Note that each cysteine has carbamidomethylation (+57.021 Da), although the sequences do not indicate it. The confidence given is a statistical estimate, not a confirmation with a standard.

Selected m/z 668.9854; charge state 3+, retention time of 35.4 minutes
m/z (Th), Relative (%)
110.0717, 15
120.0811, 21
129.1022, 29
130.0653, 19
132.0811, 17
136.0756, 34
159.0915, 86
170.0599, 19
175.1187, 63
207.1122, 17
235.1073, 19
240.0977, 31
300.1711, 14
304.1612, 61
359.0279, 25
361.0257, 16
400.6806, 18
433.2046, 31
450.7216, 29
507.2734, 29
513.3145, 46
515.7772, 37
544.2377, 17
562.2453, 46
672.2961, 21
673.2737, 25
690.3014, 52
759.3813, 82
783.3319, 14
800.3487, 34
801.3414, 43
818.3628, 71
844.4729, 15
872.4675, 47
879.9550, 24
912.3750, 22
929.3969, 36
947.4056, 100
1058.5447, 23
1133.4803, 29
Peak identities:
- 947.41: y7
- 159.09: imm(W)
- 759.38: b6
- 818.36: y6
- 175.12: y1
- 304.16: y2
- 690.30: y5
- 872.47: b7
- 513.31: b4
- 562.25: y4
- 801.34: y6-NH3
- 929.40: y7-H2O
- 800.35: y6-H2O
- 433.20: y3
- 1133.48: y8
- 673.27: y5-NH3
- 1058.54: b8
- 672.30: y5-H2O
- 400.68: y6-H2O 2+
- 544.24: y4-H2O
- 844.47: a7
- 300.17: int(LW)
Peptide: RIKDMDLWEQQEEER
Confidence: secure, 99%
Not ruled out: none
Modifications: none | Precursor mass error: -1.4 ppm | Share of listed intensity explained: 70% | Protein: Eukaryotic translation initiation factor 3 subunit A (EIF3A, Q14152) | Protein positions: 718-732 | Taxon: Homo sapiens | Neutral mass: 2003.934 Da

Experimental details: Material from Homo sapiens was analysed. Fragmentation mode: HCD.